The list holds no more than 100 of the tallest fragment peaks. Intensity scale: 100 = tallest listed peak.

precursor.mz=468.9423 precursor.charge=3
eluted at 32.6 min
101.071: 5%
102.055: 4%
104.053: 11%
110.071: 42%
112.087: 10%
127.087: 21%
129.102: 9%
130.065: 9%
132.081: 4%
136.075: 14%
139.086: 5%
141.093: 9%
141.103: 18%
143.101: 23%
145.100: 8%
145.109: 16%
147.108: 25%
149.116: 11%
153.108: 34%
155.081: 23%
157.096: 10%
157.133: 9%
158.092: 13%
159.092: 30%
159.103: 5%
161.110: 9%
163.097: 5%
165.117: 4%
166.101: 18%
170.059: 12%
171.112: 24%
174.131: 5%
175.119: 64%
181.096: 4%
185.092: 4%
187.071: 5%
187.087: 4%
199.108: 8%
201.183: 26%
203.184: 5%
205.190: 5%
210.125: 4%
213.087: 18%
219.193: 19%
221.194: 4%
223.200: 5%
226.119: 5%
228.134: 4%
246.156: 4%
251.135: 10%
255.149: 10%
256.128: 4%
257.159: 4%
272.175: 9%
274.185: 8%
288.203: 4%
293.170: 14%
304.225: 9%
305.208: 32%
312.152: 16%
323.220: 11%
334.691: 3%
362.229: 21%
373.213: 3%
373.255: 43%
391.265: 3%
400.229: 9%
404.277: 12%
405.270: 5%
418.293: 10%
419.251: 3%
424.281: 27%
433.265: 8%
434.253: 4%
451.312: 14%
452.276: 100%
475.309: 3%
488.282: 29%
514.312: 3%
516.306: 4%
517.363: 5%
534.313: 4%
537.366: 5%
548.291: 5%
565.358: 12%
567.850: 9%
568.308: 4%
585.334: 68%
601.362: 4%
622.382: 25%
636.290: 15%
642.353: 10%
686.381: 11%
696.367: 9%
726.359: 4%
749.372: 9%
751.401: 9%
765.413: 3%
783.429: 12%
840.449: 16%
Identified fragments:
y1+	175.119
y2+	274.185
y3+	373.255
y4+	488.282
y5+	585.334
y5++	293.170
y6+	686.381
y7+	783.429
y8+	840.449
b1+	452.276
b2+	565.358
b3+	622.382
y1-NH3+	158.092
y2-NH3+	257.159
y5-NH3+	568.308
y6-H2O++	334.691
y7-H2O+	765.413
a1+	424.281
a2+	537.366
int. GPT	256.128
int. PDV	312.152
imm R-NH3	112.087
cleaved tag	305.208
Candidates, best first:
#1 [iTRAQ8plex]-FIGPTPDVVR (0.99)
Modifications: an iTRAQ 8-plex tag on the N-terminus
Formula: C58[13C]7H105N16[15N]O17
Precursor mass error: -2.0 ppm
Cleavages seen: 9 of 9
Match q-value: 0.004

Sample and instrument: The proteins underwent trypsin digestion. Source instrument: Q Exactive.